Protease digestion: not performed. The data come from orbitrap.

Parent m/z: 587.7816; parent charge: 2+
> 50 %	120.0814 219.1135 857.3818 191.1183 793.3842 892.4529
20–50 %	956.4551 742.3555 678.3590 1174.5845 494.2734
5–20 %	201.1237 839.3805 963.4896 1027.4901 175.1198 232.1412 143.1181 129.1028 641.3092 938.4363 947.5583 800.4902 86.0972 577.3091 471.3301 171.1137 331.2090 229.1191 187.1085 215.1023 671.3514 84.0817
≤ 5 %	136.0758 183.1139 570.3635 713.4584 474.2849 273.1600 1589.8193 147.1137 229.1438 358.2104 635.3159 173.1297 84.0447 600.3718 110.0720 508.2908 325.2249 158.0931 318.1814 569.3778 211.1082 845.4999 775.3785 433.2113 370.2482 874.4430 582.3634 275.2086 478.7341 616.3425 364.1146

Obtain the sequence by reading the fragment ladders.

Precursor record: m/z 587.7816 | charge 2+ | neutral mass 1173.549 Da.

y ions, from the C-terminus, starting at water plus a proton (19.018):
y1 175.1198: +156.1020 = R
y2 232.1412: +57.0214 = G
y3 331.2090: +99.0678 = V
y4 494.2734: +163.0644 = Y
y5 641.3092: +147.0358 = M(+15.99)
y6 742.3555: +101.0463 = T
y7 857.3818: +115.0263 = D
y8 956.4551: +99.0733 = V
y9 1027.4901: +71.0350 = A
Between the last y ion and the whole peptide (MH+): 147.07 = F

Series: b; read from: N-terminus; start: a proton (1.007):
b2 219.1135: +218.1062 = perhaps A + F (order unknown)
b3 318.1814: +99.0679 = V
b4 433.2113: +115.0299 = D

The peptide comes out as FAVDTM[Oxidation]YVGR, calculated mass 1173.549 Da.

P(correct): 99%
Fragment assignments: 120.0814: imm F | 136.0758: imm Y | 143.1181: internal-AV-CO | 158.0931: y1-NH3 | 171.1137: internal-AV | 175.1198: y1 | 187.1085: internal-VD-CO | 191.1183: a2 | 215.1023: internal-VD | 219.1135: b2 | 232.1412: y2 | 318.1814: b3 | 331.2090: y3 | 433.2113: b4 | 478.7341: y8^2 | 494.2734: y4 | 577.3091: y5-CH4SO | 641.3092: y5 | 678.3590: y6-CH4SO | 742.3555: y6 | 793.3842: y7-CH4SO | 839.3805: y7-H2O | 857.3818: y7 | 892.4529: y8-CH4SO | 938.4363: y8-H2O | 956.4551: y8 | 963.4896: y9-CH4SO | 1027.4901: y9